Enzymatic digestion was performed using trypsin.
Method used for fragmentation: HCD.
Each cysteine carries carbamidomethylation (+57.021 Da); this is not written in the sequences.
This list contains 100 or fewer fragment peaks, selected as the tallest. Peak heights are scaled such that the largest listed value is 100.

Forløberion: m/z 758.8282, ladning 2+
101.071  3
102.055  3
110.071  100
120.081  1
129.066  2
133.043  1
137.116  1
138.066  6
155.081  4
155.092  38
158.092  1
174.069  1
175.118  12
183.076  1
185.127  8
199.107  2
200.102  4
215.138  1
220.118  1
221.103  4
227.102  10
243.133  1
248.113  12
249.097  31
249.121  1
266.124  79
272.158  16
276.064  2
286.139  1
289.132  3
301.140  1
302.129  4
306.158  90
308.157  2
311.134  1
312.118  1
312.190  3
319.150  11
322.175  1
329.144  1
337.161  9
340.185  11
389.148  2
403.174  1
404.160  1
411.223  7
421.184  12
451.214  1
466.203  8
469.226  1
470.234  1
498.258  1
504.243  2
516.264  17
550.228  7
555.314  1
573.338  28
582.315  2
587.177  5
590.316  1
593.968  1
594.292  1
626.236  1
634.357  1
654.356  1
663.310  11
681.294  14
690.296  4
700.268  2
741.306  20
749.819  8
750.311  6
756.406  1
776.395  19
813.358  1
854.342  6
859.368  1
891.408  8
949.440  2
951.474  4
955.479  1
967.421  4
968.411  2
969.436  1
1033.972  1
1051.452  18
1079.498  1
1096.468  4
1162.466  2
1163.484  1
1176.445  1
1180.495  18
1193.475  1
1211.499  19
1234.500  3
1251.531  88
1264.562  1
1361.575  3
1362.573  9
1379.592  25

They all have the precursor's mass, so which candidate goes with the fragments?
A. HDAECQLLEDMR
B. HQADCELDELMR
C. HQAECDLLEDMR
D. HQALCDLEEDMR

HQAECDLLEDMR, option C. b and y ion matches: 13 for A, 12 for B, 19 for C and 13 for D.

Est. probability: 0.99
Annotated peaks:
* 110.071 = H immonium
* 306.158 = y(2)
* 1251.531 = y(10)
* 266.124 = b(2)
* 249.097 = b(2)-17
* 1379.592 = y(11)
* 1211.499 = b(10)
* 776.395 = y(6)
* 1180.495 = y(9)
* 1051.452 = y(8)
* 681.294 = y(11)-18^2
* 421.184 = y(3)
* 248.113 = b(2)-18
* 175.118 = y(1)
* 663.310 = y(5)
* 319.150 = b(3)-18
* 337.161 = b(3)
* 1362.573 = y(11)-17
* 749.819 = prec-18^2
* 466.203 = b(4)
* 550.228 = y(4)
* 750.311 = prec-17^2
* 854.342 = b(7)
* 967.421 = b(8)
* 1096.468 = b(9)
* 200.102 = int QA
* 690.296 = y(11)^2
* 102.055 = E immonium
* 101.071 = Q immonium
* 1234.500 = y(10)-17
* 1361.575 = y(11)-18
* 289.132 = y(2)-17
* 389.148 = int CDL
* 276.064 = int CD
* 158.092 = y(1)-17
* 329.144 = int QAE
* 1193.475 = b(10)-18
* 133.043 = C(cam) immonium
* 243.133 = int LE
* 403.174 = y(3)-18
* 626.236 = b(5)
* 311.134 = int QAE-18
* 215.138 = int LE-28
* 404.160 = y(3)-17